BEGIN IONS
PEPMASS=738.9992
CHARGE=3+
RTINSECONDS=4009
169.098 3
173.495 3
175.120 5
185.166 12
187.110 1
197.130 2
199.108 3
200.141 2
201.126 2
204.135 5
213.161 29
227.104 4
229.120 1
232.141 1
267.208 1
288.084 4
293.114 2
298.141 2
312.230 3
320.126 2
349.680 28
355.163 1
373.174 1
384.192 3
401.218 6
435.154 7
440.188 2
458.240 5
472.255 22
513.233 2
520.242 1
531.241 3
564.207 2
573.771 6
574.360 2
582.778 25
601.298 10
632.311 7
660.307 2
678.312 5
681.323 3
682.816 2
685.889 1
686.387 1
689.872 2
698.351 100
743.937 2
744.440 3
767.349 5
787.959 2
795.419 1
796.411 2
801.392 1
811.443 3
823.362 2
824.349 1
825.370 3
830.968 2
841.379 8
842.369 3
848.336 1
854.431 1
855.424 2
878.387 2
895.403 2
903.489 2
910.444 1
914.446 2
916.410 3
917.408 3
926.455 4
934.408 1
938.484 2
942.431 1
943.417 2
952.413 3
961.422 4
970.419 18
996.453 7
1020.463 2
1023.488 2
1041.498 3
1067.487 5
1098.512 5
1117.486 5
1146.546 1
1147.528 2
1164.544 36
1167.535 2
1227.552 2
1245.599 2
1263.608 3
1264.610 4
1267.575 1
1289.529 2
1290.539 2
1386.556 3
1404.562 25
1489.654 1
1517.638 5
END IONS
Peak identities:
y1+	175.12
y3+	401.22
y4+	472.26
y5+	601.30
y6+	698.35
y6++	349.68
y7+	811.44
y8+	926.46
y9+	1041.50
y10+	1098.51
y11+	1245.60
b3+	373.17
b5+	531.24
b6+	678.31
b7+	841.38
b8+	970.42
b9+	1117.49
b11+	1289.53
b12+	1404.56
b13+	1517.64
y3-NH3+	384.19
y6-NH3+	681.32
y9-H2O+	1023.49
b3-H2O+	355.16
b5-H2O+	513.23
b6-H2O+	660.31
b7-H2O+	823.36
b7-NH3+	824.35
b8-H2O+	952.41
b12-H2O+	1386.56
a8+	942.43
a13+	1489.65
internal-AP	169.10
internal-PE-CO	199.11
internal-DI-CO	201.13
internal-PE	227.10
internal-DI	229.12
internal-GDD	288.08
internal-YE	293.11
internal-PEA	298.14
internal-FGD	320.13
internal-FGDD	435.15
internal-FYE	440.19
b11+ M+1	1290.54
ID: KEDGTFYEFGDDIPEAPER
Estimated confidence: 99%
Modifications: none
Bond coverage: 14 of 18
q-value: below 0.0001
Protein: Asparagine--tRNA ligase, cytoplasmic (Nars1, Q8BP47)
Location: 418-436
Taxon: Mus musculus
Stretches of unproven order: K1-D3, G4-T5, P17-E18

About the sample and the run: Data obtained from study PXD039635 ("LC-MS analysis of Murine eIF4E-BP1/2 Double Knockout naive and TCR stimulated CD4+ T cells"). In terms of species, the sample is from Mus musculus. Conditions of this sample: material: CD4+ T cells. Proteins were digested with trypsin. Instrument for these spectra: Orbitrap Fusion.